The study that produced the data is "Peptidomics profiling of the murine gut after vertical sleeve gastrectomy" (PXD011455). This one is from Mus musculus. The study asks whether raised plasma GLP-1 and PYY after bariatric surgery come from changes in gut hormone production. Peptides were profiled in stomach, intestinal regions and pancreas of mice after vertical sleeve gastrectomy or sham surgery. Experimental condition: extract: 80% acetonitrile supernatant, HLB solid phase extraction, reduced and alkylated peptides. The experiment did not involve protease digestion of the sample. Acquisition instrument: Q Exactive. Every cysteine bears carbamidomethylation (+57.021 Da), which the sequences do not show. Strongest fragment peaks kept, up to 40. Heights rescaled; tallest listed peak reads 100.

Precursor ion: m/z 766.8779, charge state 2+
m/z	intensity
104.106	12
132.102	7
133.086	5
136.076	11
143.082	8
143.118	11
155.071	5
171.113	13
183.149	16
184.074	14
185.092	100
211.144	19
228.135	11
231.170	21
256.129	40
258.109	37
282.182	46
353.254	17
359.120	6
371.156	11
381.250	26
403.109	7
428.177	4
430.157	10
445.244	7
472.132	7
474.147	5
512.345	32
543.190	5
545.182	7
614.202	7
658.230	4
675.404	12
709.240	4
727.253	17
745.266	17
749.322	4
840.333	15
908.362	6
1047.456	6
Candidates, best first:
#1 [Acetyl]-AAADGDDSLYPIAVL (99%)
Chemical formula: C68H105N15O25
Theoretical neutral mass: 1531.7406 Da
Share of listed intensity explained: 81%
Backbone bonds with an ion: 10 of 14
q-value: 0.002
Source protein: Serine/threonine-protein phosphatase 2A 65 kDa regulatory subunit A alpha isoform (Ppp2r1a, Q76MZ3)
Organism: Mus musculus
Measured neutral mass: 1531.741 Da
Order not fixed by the main ion series: A1-A2, P11-A13
Annotation:
104.106	12	none
132.102	7	y1
133.086	5	none
136.076	11	imm(Y)
143.082	8	internal AA
143.118	11	internal AV-CO
155.071	5	none
171.113	13	internal AV
183.149	16	internal PI-CO
184.074	14	none
185.092	100	b2
211.144	19	internal PI
228.135	11	a3
231.170	21	y2
256.129	40	b3
258.109	37	internal AAD
282.182	46	internal PIA
353.254	17	none
359.120	6	internal ADGD
371.156	11	b4
381.250	26	internal PIAV
403.109	7	internal DGDD
428.177	4	b5
430.157	10	none
445.244	7	internal YPIA
472.132	7	none
474.147	5	none
512.345	32	y5
543.190	5	none
545.182	7	none
614.202	7	none
658.230	4	b7
675.404	12	y6
709.240	4	none
727.253	17	b8-H2O
745.266	17	b8
749.322	4	none
840.333	15	b9-H2O
908.362	6	none
1047.456	6	none